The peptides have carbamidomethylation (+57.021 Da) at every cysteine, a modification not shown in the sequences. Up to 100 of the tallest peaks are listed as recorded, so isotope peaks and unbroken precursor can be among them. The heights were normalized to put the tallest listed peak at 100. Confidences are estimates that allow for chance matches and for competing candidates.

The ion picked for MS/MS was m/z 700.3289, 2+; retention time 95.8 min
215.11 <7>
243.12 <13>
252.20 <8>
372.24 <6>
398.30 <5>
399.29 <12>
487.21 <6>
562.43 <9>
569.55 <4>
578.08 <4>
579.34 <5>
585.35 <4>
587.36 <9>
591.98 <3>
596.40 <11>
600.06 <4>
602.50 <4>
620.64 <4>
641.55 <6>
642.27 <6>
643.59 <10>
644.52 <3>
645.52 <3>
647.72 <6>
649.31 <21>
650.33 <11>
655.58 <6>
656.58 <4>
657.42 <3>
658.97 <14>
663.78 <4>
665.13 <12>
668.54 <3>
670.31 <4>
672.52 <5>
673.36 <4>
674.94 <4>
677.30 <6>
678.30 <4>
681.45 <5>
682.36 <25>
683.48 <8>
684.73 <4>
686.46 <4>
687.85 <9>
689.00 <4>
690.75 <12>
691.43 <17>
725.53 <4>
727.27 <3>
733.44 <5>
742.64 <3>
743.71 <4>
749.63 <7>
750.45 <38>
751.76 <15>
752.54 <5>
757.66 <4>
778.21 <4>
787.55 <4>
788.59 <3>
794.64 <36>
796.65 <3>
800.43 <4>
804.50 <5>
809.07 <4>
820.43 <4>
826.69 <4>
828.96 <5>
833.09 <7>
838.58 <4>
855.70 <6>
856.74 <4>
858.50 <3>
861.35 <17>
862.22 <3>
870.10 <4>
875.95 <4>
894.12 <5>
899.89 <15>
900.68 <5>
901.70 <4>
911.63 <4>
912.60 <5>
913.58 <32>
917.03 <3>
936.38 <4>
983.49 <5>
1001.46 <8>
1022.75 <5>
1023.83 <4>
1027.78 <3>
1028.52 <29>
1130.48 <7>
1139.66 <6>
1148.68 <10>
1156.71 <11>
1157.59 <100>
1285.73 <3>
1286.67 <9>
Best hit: IEEDYTSYFPK[Label:13C(6)15N(2)], high, 99%
PTMs: a heavy SILAC label on K11
Theoretical neutral mass: 1398.6435 Da
Error: -0.2 ppm
Share of listed intensity explained: 41%
Bonds covered: 9 of 10
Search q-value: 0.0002
Observed mass: 1398.643 Da
Peak labels: a2 (215.11), b2 (243.12), y2 (252.20), b3 (372.24), y3 (399.29), b4 (487.21), y4 (562.43), y5 (649.31), p-H2O++ (691.43), y6 (750.45), b7-H2O (820.43), y7 (913.58), b8-H2O (983.49), b8 (1001.46), y8 (1028.52), b9-H2O (1130.48), y9-H2O (1139.66), b9 (1148.68), y9 (1157.59), y10 (1286.67)

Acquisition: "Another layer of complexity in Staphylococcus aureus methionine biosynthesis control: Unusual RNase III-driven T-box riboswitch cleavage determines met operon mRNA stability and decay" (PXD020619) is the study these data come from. The sample material stems from Staphylococcus aureus subsp. aureus str. Newman. Enzyme: trypsin. These are CID spectra. Fragment masses are of low resolution, good to about 0.5 m/z.